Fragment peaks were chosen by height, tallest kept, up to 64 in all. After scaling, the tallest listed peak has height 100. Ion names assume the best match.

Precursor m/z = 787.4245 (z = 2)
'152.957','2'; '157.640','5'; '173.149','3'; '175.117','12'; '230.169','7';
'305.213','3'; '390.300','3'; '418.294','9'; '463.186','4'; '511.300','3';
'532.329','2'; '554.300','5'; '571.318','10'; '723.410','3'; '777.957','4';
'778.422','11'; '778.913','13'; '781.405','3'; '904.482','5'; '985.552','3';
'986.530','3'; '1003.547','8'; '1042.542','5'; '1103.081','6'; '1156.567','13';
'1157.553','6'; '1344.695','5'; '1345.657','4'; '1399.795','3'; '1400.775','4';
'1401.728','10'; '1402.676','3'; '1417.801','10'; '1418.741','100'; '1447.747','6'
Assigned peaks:
175.12,y1 +R
571.32,y5
1042.54,y12
1156.57,y13 +N
418.29,b1 +[TMTpro]-I
904.48,b8
1003.55,b9 +V
554.30,y5-NH3
985.55,b9-H2O
986.53,b9-NH3
390.30,a1
778.42,precursor-H2O^2+
778.91,precursor-NH3^2+
305.21,tag ion
Possible identities:
#1 [TMTpro]-INGGGGGSVPGIER (90%)
Formula: C60[13C]7H113N19[15N]2O22
Calculated monoisotopic mass: 1572.8545 Da
Mass error: -12.7 ppm
Bond coverage: 5 of 13
Protein's organism: Bos taurus
Observed mass: 1572.834 Da

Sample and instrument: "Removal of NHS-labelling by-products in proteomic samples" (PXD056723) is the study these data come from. Organisms in this study: Homo sapiens and Bos taurus. Recorded for this sample: strain: Expi293; material: cell line tryptic peptides; treatment: Tris quench. Digested with trypsin. The instrument was Orbitrap Ascend, and the fragmentation method was HCD.